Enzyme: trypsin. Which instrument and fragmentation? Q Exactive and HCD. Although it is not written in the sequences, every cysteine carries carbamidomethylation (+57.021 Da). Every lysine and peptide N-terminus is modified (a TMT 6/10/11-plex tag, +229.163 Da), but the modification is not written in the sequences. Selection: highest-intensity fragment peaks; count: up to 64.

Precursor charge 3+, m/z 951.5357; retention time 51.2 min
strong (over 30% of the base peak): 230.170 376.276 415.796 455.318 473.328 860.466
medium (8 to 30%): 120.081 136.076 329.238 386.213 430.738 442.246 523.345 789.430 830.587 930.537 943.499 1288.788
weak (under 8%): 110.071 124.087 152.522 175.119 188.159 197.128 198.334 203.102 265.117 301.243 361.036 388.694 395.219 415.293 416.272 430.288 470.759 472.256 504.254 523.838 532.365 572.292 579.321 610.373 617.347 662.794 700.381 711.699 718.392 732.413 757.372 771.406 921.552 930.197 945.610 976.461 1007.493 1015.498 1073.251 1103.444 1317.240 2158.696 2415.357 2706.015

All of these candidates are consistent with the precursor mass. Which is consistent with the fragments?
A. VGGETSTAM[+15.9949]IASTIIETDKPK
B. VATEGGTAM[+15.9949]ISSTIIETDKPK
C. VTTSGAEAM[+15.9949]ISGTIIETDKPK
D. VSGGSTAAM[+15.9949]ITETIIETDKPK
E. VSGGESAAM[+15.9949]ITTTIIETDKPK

D
Matched ions (b and y): 8 for A, 8 for B, 9 for C, 14 for D and 9 for E.

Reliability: near certain
Annotated peaks:
230.170: tag ion
301.243: a1
329.238: b1
376.276: y1
415.796: y3^2+
416.272: b2
455.318: y2-H2O
473.328: y2
523.838: y5^2+
617.347: b5
700.381: b6-H2O
718.392: b6
789.430: b7
830.587: y3
860.466: b8
930.197: p-CH4SO^3+
930.537: p-CH4SO^3+ 13C
943.499: b9-CH4SO
945.610: y4
1007.493: b9
1288.788: y7